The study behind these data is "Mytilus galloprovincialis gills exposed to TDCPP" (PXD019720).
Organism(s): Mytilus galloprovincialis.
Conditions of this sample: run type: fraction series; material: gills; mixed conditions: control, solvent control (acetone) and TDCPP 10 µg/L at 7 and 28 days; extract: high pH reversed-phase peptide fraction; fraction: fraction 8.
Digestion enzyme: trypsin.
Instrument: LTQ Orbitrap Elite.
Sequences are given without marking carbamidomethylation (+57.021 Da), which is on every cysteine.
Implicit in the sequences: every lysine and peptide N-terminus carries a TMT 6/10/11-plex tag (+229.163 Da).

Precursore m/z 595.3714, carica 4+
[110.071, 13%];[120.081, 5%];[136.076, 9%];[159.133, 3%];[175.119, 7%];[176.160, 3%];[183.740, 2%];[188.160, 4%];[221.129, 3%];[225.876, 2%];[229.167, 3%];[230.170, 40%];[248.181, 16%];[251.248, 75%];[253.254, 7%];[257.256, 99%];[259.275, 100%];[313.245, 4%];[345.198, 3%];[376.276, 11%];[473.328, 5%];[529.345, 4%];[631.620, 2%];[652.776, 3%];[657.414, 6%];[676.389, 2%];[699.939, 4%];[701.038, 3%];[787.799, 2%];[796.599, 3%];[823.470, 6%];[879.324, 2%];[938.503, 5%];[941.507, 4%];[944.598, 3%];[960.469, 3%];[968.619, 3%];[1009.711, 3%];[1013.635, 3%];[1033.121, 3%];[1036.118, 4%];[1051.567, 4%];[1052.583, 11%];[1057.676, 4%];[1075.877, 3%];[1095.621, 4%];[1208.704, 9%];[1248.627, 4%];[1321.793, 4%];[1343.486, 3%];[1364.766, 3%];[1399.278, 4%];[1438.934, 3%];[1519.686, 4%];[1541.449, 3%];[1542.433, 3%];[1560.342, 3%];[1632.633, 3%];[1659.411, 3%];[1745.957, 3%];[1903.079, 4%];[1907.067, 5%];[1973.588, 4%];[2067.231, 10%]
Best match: GKVNSIILDSCKK (very likely)
Modified residues: only the fixed ones
Chemical formula: C94[13C]16H192N22[15N]4O28S
Monoisotopic mass: 2377.4538 Da
Backbone bonds with an ion: 7 of 12
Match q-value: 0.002
Source protein: Adenylyl cyclase-associated protein (MGAL_10B040903, A0A8B6D2D4)
Position in protein: 279-291
Organism: Mytilus galloprovincialis
Fragment assignments:
[110.071, 13%] [unassigned];[120.081, 5%] [unassigned];[136.076, 9%] [unassigned];[159.133, 3%] [unassigned];[175.119, 7%] [unassigned];[176.160, 3%] [unassigned];[183.740, 2%] [unassigned];[188.160, 4%] [unassigned];[221.129, 3%] [unassigned];[225.876, 2%] [unassigned];[229.167, 3%] [unassigned];[230.170, 40%] [intact tag];[248.181, 16%] [unassigned];[251.248, 75%] [unassigned];[253.254, 7%] [unassigned];[257.256, 99%] [unassigned];[259.275, 100%] [unassigned];[313.245, 4%] [unassigned];[345.198, 3%] [unassigned];[376.276, 11%] [y1];[473.328, 5%] [unassigned];[529.345, 4%] [b6^2+];[631.620, 2%] [unassigned];[652.776, 3%] [unassigned];[657.414, 6%] [unassigned];[676.389, 2%] [unassigned];[699.939, 4%] [b9^2+];[701.038, 3%] [unassigned];[787.799, 2%] [unassigned];[796.599, 3%] [unassigned];[823.470, 6%] [b11^2+];[879.324, 2%] [unassigned];[938.503, 5%] [unassigned];[941.507, 4%] [unassigned];[944.598, 3%] [b5];[960.469, 3%] [unassigned];[968.619, 3%] [unassigned];[1009.711, 3%] [unassigned];[1013.635, 3%] [unassigned];[1033.121, 3%] [unassigned];[1036.118, 4%] [unassigned];[1051.567, 4%] [unassigned];[1052.583, 11%] [unassigned];[1057.676, 4%] [b6];[1075.877, 3%] [unassigned];[1095.621, 4%] [y5];[1208.704, 9%] [y6];[1248.627, 4%] [unassigned];[1321.793, 4%] [y7];[1343.486, 3%] [unassigned];[1364.766, 3%] [unassigned];[1399.278, 4%] [unassigned];[1438.934, 3%] [unassigned];[1519.686, 4%] [unassigned];[1541.449, 3%] [unassigned];[1542.433, 3%] [unassigned];[1560.342, 3%] [unassigned];[1632.633, 3%] [unassigned];[1659.411, 3%] [unassigned];[1745.957, 3%] [unassigned];[1903.079, 4%] [unassigned];[1907.067, 5%] [unassigned];[1973.588, 4%] [unassigned];[2067.231, 10%] [unassigned]